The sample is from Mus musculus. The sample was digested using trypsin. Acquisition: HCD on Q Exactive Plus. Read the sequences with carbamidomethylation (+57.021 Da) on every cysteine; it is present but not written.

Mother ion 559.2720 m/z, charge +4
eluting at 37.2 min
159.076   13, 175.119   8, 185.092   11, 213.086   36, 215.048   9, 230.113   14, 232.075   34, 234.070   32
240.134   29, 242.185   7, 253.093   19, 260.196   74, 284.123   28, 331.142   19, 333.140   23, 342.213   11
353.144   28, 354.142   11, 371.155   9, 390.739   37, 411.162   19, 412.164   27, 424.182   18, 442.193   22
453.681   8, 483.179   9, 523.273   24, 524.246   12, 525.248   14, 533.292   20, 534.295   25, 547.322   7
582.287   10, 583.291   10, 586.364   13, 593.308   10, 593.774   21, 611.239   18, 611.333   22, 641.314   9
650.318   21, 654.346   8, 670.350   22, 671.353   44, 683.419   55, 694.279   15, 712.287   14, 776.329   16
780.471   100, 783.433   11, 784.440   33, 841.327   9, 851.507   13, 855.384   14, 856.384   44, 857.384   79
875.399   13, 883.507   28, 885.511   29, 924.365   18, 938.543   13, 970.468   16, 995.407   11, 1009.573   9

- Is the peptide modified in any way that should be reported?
  No modifications to list.

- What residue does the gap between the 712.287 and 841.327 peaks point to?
  Delta = 129.040; match: glutamate (E) (residue mass 129.043).

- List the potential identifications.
  DHTEQTETAPDASAPPSVRPK (99%)

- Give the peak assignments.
  586.364: y5 | 683.419: y6 +P | 342.213: y6^2 | 780.471: y7 +P | 390.739: y7^2 | 851.507: y8 +A | 938.543: y9 +S | 1009.573: y10 +A | 611.333: y12^2 +PD | 253.093: b2 +DH | 354.142: b3 +T | 483.179: b4 +E | 611.239: b5 +Q | 712.287: b6 +T | 841.327: b7 +E | 776.329: b15^2 | 694.279: b6-H2O | 412.164: b7-H2O^2 | 924.365: b8-H2O | 995.407: b9-H2O | 230.113: ASA internal | 284.123: APD internal | 371.155: PDAS internal | 442.193: PDASA internal

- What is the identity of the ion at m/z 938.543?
  At m/z 938.543: y9, corresponding to the last 9 residues (SAPPSVRPK), charge 1+.

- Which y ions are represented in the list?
  y5, y6, y7, y8, y9, y10 and y12.

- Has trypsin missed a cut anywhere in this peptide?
  None.

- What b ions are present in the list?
  b2, b3, b4, b5, b6, b7 and b15.